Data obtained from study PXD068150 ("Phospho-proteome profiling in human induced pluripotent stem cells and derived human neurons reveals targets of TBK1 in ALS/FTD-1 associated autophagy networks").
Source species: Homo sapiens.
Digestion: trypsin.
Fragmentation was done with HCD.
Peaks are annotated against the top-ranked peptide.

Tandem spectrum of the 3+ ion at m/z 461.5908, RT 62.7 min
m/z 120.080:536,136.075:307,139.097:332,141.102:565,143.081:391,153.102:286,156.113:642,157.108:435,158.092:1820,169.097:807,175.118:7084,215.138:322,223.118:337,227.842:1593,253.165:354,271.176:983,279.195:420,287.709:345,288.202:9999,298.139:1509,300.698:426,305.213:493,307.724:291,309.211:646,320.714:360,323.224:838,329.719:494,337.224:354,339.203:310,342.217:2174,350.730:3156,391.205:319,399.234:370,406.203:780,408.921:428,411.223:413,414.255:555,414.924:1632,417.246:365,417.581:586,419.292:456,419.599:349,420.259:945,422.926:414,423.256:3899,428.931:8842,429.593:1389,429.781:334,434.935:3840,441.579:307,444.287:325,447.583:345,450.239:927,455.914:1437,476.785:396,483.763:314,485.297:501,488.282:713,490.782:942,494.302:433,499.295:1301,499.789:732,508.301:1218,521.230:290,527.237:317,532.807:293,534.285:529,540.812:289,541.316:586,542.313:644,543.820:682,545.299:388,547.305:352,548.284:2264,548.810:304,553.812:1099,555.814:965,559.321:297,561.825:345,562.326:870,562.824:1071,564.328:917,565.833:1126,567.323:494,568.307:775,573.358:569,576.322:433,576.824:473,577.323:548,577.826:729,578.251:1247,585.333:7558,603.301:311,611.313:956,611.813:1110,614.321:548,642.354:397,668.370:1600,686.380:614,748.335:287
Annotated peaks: 175.118 = y1+, 288.202 = y2+, 417.246 = y3+, 488.282 = y4+, 585.333 = y5+, 309.211 = b2++, 483.763 = b5++, 548.284 = b6++, 157.108 = y1-H2O+, 158.092 = y1-NH3+, 271.176 = y2-NH3+, 399.234 = y3-H2O+, 567.323 = y5-H2O+, 568.307 = y5-NH3+, 668.370 = y6-H3PO4+, 748.335 = y6-H2O+, 300.698 = b2-NH3++, 350.730 = b3-H3PO4++, 391.205 = b3-NH3++, 499.295 = b6-H3PO4++, 428.931 = precursor-H3PO4+++, 455.914 = precursor-NH3+++, 141.102 = int(PA-CO), 169.097 = int(PA), 298.139 = int(PAE), 411.223 = int(PAEI), 305.213 = whole tag
Peptide call: [TMTpro]-RRT[Phospho]PAEIR (99%)
Modifications: a TMTpro tag on the N-terminus and phosphorylation on T3 | Chemical formula: C49[13C]7H101N18[15N]2O18P | Calculated mass: 1381.7516 Da | Precursor mass error: -0.7 ppm | Bonds covered: 6 of 7 | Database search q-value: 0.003 | Taxon: Homo sapiens | Measured neutral mass: 1381.751 Da | Order not fixed by the main ion series: R1-R2